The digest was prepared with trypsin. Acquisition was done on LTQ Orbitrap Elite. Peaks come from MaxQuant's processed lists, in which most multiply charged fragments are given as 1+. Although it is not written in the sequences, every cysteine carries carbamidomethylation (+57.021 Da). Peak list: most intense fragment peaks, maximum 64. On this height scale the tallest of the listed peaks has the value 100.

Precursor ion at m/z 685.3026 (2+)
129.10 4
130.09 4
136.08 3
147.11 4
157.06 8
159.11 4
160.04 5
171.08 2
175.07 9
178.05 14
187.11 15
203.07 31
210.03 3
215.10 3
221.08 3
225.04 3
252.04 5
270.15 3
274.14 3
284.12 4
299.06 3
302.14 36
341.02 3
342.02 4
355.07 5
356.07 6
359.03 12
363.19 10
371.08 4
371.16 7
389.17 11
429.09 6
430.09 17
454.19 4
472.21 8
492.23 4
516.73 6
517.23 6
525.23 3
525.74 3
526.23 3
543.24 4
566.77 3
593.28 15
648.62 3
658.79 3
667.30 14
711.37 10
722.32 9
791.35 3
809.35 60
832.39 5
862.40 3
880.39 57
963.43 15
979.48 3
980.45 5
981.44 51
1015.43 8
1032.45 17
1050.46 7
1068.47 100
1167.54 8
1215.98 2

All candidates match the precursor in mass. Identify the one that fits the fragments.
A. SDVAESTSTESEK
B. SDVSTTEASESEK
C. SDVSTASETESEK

The answer is C. b and y ions matched in the spectrum: 8 for A, 11 for B and 13 for C.

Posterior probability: 0.99
Annotation: 147.11 y1 | 363.19 y3 | 492.23 y4 | 593.28 y5 | 722.32 y6 | 809.35 y7 | 880.39 y8 | 981.44 y9 | 1068.47 y10 | 1167.54 y11 | 203.07 b2 | 302.14 b3 | 389.17 b4 | 129.10 y1-H2O | 130.09 y1-NH3 | 791.35 y7-H2O | 963.43 y9-H2O | 1050.46 y10-H2O | 284.12 b3-H2O | 371.16 b4-H2O | 472.21 b5-H2O | 543.24 b6-H2O | 175.07 a2 | 274.14 a3 | 159.11 int VS-CO | 187.11 int VS | 215.10 int DV